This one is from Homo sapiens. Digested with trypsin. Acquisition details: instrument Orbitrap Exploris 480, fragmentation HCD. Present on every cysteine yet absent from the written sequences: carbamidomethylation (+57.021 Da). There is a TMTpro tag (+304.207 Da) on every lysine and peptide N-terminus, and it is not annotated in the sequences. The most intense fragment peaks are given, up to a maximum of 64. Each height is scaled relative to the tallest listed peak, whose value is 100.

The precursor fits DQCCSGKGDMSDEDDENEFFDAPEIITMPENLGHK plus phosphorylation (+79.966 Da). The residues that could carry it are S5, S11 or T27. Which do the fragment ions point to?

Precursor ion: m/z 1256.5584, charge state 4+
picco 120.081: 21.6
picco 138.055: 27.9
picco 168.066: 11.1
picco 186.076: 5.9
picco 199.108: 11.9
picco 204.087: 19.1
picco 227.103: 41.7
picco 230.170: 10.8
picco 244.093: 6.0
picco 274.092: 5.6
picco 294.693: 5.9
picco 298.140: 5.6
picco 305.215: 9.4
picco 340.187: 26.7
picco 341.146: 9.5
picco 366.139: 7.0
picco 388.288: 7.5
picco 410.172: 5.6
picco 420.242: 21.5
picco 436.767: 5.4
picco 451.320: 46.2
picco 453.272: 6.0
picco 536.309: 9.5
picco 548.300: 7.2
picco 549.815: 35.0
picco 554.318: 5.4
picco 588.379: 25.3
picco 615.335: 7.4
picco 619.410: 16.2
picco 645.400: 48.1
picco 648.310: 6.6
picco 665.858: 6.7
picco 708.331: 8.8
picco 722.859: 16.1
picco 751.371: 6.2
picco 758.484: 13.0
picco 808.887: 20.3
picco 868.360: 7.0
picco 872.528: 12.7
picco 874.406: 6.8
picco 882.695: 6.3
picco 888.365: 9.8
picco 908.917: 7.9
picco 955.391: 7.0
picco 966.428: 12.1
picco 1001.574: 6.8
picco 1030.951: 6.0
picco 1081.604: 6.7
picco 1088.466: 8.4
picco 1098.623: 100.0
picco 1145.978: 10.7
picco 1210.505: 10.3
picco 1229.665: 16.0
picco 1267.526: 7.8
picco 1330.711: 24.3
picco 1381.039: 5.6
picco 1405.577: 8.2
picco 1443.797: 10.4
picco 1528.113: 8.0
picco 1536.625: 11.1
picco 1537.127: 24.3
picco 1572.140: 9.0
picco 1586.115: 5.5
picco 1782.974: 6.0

The peptide is DQCCSGKGDMS[Phospho]DEDDENEFFDAPEIITMPENLGHK, with the modification on S11. Ion(s) b7^2 at 722.859, b9^2 at 808.887 and b5 at 955.391: match for S11, no match for S5. The modification must be on S11, not on T27, to fit y9 at 1330.711, y10 at 1443.797 and b20^2 at 1528.113.

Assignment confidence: 99%
Fragment ions: imm. F (120.081), int. PE-CO (199.108), int. PE (227.103), int. EN (244.093), y2^2 (294.693), int. APE (298.140), tag ion (305.215), int. PEI (340.187), int. PEN (341.146), int. FFD (410.172), b1 (420.242), y5^2 (436.767), y1 (451.320), int. PEII (453.272), b2 (548.300), y7^2 (549.815), int. PEIIT (554.318), y2 (588.379), y8^2 (615.335), y3 (645.400), int. PENLGH (648.310), y9^2 (665.858), b3 (708.331), b7^2 (722.859), b8^2 (751.371), y4 (758.484), b9^2 (808.887), b4 (868.360), y5 (872.528), b10^2 (874.406), b11-H3PO4^2 (908.917), b5 (955.391), b12-H3PO4^2 (966.428), y6 (1001.574), b13-H3PO4^2 (1030.951), y7-NH3 (1081.604), b14-H3PO4^2 (1088.466), y7 (1098.623), b15-H3PO4^2 (1145.978), b16-H3PO4^2 (1210.505), y8 (1229.665), b17-H3PO4^2 (1267.526), y9 (1330.711), b18^2 (1381.039), b19-H3PO4^2 (1405.577), y10 (1443.797), b20^2 (1528.113), b21-H3PO4^2 (1536.625), b21-H3PO4^2+i (1537.127), b22-H3PO4^2 (1572.140), y13 (1782.974)